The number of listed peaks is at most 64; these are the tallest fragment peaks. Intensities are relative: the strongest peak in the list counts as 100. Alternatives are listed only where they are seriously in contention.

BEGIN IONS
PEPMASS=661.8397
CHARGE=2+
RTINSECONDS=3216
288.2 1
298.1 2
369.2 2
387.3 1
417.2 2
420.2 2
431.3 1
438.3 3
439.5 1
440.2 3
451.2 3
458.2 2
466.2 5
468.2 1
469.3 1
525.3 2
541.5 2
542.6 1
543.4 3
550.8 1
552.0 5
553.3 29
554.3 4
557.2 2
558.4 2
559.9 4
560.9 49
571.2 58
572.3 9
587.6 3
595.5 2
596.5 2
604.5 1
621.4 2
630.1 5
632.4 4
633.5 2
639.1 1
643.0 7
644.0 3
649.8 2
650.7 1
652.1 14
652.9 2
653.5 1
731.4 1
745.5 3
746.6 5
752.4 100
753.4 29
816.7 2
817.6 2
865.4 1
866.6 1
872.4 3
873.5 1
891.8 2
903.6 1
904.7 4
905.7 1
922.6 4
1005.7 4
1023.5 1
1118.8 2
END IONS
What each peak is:
- 451.2: y3
- 752.4: y6
- 922.6: y8
- 560.9: y10++
- 458.2: b5
- 571.2: b6
- 872.4: b9
- 1005.7: y9-H2O
- 440.2: b5-H2O
- 553.3: b6-H2O
- 554.3: b6-H2O 13C
- 572.3: b6 13C
- 753.4: y6 13C
- 873.5: b9 13C
Candidates, best first:
#1 DSPTGIPGFYRI: secure, 99%
PTMs: none | Molecular formula: C61H91N15O18 | Precursor error: -1.4 ppm | Cleavages seen: 5 of 11 | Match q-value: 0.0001 | Source protein: Uncharacterized protein (Tb10.26.0050, Q389F9) | Residues: 323-334 | Species: Trypanosoma brucei

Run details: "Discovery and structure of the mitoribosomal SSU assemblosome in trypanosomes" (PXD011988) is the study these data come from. Species sampled: Trypanosoma brucei brucei TREU927. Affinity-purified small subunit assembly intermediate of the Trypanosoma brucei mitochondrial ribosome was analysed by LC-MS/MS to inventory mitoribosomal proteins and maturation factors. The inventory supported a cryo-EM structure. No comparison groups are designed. Conditions of this sample: strain: TREU927; material: affinity-purified mitoribosomal small subunit assembly intermediate. Digestion was done with trypsin. These spectra were measured on LTQ Orbitrap Elite. Low-resolution MS/MS; allow 0.5 m/z on fragment masses.